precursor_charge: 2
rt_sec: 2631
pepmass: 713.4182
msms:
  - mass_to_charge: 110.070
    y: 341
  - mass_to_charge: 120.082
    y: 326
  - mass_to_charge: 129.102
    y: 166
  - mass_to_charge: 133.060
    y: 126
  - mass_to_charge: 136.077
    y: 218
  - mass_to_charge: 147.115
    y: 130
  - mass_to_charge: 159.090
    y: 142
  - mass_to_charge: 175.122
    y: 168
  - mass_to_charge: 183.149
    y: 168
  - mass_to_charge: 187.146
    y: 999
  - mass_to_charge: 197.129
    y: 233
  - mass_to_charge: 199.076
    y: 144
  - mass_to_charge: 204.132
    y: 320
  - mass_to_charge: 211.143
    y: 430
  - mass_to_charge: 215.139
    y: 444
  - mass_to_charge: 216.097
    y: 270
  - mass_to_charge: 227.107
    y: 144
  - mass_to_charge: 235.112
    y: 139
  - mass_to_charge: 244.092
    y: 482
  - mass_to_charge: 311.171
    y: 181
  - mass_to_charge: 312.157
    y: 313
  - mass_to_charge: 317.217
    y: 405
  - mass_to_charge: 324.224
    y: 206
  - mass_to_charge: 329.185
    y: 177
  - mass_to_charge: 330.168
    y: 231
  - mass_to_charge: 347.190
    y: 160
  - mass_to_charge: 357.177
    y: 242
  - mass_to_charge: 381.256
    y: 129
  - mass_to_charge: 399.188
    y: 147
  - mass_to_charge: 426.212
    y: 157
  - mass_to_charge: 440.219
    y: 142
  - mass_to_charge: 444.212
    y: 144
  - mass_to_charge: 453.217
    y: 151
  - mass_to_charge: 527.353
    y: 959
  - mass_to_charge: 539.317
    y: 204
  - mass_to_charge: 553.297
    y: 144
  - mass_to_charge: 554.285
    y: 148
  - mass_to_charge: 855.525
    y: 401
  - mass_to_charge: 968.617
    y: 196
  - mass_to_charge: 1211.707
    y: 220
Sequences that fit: {"TLDQLSQIPLLGK": "99%"}
Formula: C64H112N16O20 | Theoretical neutral mass: 1424.8239 Da | Precursor error: -1.4 ppm | Intensity explained: 69% | Bond coverage: 8 of 12 | Neutral mass: 1424.822 Da
Fragment matches: 129.102 [y1-H2O]; 147.115 [y1]; 183.149 [internal IP-CO]; 187.146 [a2]; 197.129 [b2-H2O]; 204.132 [y2]; 211.143 [internal IP]; 215.139 [b2]; 216.097 [internal SQ]; 244.092 [internal DQ]; 312.157 [b3-H2O]; 317.217 [y3]; 330.168 [b3]; 357.177 [internal LDQ]; 440.219 [b4-H2O]; 444.212 [internal DQLS]; 527.353 [y5]; 553.297 [b5-H2O]; 554.285 [b5-NH3]; 855.525 [y8]; 968.617 [y9]; 1211.707 [y11]

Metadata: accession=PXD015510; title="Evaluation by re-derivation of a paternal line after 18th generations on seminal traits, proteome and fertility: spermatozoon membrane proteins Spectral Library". The specimen is from Oryctolagus cuniculus cuniculus. The sample: strain: paternal line R; material: spermatozoa. Enzymatic digestion was performed using trypsin. What were the spectra measured on? TripleTOF 5600.